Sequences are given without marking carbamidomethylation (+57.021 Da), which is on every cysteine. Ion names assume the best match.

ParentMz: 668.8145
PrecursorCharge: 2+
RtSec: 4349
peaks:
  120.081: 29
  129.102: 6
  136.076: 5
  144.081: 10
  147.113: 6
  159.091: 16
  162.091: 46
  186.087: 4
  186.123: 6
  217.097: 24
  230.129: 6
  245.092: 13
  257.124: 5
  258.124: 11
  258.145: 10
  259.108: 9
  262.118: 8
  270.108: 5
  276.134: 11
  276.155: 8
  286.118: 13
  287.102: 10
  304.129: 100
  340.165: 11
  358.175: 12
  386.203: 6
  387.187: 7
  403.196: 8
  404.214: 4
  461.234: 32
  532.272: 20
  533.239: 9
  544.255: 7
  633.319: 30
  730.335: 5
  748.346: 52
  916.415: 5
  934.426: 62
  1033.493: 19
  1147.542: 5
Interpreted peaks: y1+ +K at 147.11 | y2+ +E at 276.16 | y3+ +Q at 404.21 | y4+ +G at 461.23 | y5+ +A at 532.27 | y6+ +T at 633.32 | y7+ +D at 748.35 | y8+ +W at 934.43 | y9+ +V at 1033.49 | y10+ +N at 1147.54 | b2+ +[Acetyl]-FN at 304.13 | b3+ +V at 403.20 | y1-H2O+ at 129.10 | y2-H2O+ at 258.15 | y3-H2O+ at 386.20 | y3-NH3+ at 387.19 | y5-NH3++ at 258.12 | y7-H2O+ at 730.34 | y8-H2O+ at 916.42 | b2-H2O+ at 286.12 | b2-NH3+ at 287.10 | a1+ at 162.09 | a2+ at 276.13 | int GQ at 186.09 | int AGQ at 257.12 | F immonium at 120.08 | W immonium at 159.09
Call: [Acetyl]-FNVWDTAGQEK (confidence 0.99)
Chemical formula: C60H85N15O20
Theoretical neutral mass: 1335.6095 Da
Species: Homo sapiens
Neutral mass: 1335.614 Da

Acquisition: Biological source: Homo sapiens. Sample details: clinical group: histologically normal; time: adult; material: testis; extract: SDS-PAGE gel protein fractionation; method: gel fractionation, LTQ Orbitrap Elite; fraction: 20. Peptides were produced with trypsin as the protease. Which fragmentation method? HCD.